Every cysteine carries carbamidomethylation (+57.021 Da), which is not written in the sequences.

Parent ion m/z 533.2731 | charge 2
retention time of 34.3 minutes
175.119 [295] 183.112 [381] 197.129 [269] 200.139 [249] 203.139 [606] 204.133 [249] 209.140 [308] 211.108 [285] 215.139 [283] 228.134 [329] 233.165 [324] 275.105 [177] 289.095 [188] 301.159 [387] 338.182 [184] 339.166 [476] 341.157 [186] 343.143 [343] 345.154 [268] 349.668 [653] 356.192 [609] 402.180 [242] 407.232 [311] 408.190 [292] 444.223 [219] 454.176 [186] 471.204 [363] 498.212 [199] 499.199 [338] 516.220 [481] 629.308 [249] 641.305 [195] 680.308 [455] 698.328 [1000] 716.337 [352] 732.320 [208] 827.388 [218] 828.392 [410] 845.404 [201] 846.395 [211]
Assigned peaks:
203.139: y2 +IA
228.134: b2 +QV
356.192: b3 +Q
516.220: b4 +C
629.308: b5 +I
716.337: b6 +S
211.108: b2-NH3
338.182: b3-H2O
339.166: b3-NH3
498.212: b4-H2O
499.199: b4-NH3
698.328: b6-H2O
845.404: b7-H2O
200.139: a2
289.095: int. QC
402.180: int. QCI
Call: QVQCISFIA, probability 0.99
Molecular formula: C47H76N12O14S
Theoretical neutral mass: 1064.5325 Da
Error: -0.8 ppm
Explained intensity: 45%
Bond coverage: 6 of 8
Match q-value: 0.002
Observed mass: 1064.532 Da
Residues the ladder does not order: Q1-V2, I8-A9

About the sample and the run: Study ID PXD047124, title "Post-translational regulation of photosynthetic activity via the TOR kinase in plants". The specimen is from Nicotiana benthamiana. Sample conditions: material: leaf; treatment: AZD-8055 (TOR inhibitor); dose: 10 µM. Digestion protease: trypsin. Run on Q Exactive, fragmented with HCD.